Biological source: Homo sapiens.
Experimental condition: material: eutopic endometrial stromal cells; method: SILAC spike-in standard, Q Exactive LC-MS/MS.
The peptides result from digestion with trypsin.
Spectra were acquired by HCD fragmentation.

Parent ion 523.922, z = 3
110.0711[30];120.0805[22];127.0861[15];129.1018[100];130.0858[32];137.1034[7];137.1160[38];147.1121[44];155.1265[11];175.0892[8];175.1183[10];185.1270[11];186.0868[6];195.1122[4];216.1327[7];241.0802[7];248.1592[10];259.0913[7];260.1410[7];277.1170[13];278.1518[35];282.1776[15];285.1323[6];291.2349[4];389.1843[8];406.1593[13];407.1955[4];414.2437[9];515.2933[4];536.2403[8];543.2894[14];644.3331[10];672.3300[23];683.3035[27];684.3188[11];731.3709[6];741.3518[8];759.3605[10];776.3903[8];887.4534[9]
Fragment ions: 120.08 (imm. F) | 129.10 (y1-H2O) | 130.09 (y1-NH3) | 147.11 (y1) | 216.13 (internal-SK) | 241.08 (internal-EE-H2O) | 259.09 (internal-EE) | 260.14 (y2-H2O) | 277.12 (internal-FE) | 278.15 (y2) | 389.18 (y3-H2O) | 406.16 (internal-FEE) | 407.20 (y3) | 414.24 (b3) | 515.29 (a4) | 536.24 (y4) | 543.29 (b4) | 644.33 (a5) | 672.33 (b5) | 683.30 (y5) | 741.35 (b6-H2O) | 759.36 (b6) | 887.45 (b7)
Likeliest peptide: RKEEESKFEEMK
Confidence in the match: 99%
Runners-up: none close
Modified residues: none | Elemental formula: C66H108N18O24S | Calculated mass: 1568.7505 Da | Backbone bonds with an ion: 9 of 11 | Protein match: Nucleobindin-2 (NUCB2, P80303) | Protein positions: 200-211 | Observed mass: 1568.744 Da | Order taken from the database: R1-E3